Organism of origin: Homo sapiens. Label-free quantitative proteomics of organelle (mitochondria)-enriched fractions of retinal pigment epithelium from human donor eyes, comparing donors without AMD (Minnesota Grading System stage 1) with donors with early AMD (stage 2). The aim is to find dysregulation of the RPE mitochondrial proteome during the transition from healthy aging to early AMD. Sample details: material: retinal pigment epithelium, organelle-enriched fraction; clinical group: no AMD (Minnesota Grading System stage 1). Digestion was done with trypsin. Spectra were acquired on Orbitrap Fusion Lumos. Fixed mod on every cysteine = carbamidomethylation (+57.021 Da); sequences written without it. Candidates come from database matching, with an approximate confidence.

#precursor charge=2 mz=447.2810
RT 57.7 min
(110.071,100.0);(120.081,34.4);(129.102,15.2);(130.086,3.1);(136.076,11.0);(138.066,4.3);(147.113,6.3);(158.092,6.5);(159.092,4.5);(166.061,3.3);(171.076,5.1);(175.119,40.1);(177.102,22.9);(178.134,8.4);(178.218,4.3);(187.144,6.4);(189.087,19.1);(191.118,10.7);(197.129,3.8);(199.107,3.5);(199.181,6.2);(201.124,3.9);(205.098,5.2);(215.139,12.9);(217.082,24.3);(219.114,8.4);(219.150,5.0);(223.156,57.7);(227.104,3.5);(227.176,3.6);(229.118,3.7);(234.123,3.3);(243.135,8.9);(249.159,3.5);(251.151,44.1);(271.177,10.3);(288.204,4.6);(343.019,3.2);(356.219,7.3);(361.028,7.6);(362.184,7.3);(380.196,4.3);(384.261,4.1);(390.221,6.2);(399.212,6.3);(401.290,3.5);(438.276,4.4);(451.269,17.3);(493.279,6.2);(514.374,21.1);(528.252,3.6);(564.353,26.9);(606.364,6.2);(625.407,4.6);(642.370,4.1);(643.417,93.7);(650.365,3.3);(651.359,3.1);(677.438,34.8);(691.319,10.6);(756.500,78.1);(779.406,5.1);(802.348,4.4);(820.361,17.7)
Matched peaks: 175.119 -> y1 +R | 288.204 -> y2 +L | 401.290 -> y3 +L | 514.374 -> y4 +L | 643.417 -> y5 +E | 756.500 -> y6 +L | 251.151 -> b2 +HL | 380.196 -> b3 +E | 493.279 -> b4 +L | 606.364 -> b5 +L | 158.092 -> y1-17 | 271.177 -> y2-17 | 384.261 -> y3-17 | 625.407 -> y5-18 | 362.184 -> b3-18 | 223.156 -> a2 | 438.276 -> precursor-18(2+) | 199.181 -> internal LL-28 | 215.139 -> internal LE-28 | 227.176 -> internal LL | 243.135 -> internal LE | 356.219 -> internal LEL | 110.071 -> imm H
Candidate: HLELLLR
Estimated confidence: firm, 99%
Also possible: n/a
Precursor mass error: -2.2 ppm | Intensity explained: 58% | Backbone bonds with an ion: 6 of 6 | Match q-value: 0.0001 | Measured neutral mass: 892.547 Da